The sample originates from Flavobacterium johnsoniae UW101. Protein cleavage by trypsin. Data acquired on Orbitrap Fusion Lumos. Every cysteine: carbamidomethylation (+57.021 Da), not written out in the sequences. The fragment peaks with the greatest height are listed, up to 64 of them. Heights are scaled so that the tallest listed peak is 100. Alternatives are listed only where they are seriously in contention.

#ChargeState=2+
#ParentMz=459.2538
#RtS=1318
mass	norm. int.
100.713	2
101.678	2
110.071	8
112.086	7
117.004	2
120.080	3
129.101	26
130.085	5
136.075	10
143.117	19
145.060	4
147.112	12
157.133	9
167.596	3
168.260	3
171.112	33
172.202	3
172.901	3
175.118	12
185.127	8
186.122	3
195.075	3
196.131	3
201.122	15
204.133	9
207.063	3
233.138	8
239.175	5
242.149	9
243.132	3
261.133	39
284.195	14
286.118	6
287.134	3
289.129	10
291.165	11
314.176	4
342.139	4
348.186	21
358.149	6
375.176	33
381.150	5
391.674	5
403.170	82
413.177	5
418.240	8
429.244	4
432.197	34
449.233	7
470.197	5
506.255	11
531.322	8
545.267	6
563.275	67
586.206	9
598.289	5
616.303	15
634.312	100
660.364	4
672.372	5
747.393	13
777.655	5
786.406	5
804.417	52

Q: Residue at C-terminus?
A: That is lysine (K).

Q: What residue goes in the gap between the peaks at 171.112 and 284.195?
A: The gap equals 113.083 and corresponds to leucine or isoleucine (L/I), which has a residue mass of 113.084.

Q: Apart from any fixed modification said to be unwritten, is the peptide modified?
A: No modification to report.

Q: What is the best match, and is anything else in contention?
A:
1) IGIAGGTGSGK: very strong, 99%

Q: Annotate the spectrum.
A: y1-18 at 129.10 | y1-17 at 130.09 | a2 at 143.12 | internal-GS at 145.06 | y1 at 147.11 | internal-IA-28 at 157.13 | b2 at 171.11 | internal-IA at 185.13 | y2-18 at 186.12 | y2 at 204.13 | internal-GIA at 242.15 | b3 at 284.20 | internal-AGGT at 287.13 | y3 at 291.17 | y4 at 348.19 | y5 at 449.23 | y6 at 506.26 | y7-18 at 545.27 | y7 at 563.28 | y8-18 at 616.30 | y8 at 634.31 | y9 at 747.39 | y10-18 at 786.41 | y10 at 804.42

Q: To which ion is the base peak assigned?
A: That's y8 at m/z 634.312, in other words the last 8 residues (AGGTGSGK), charge 1+.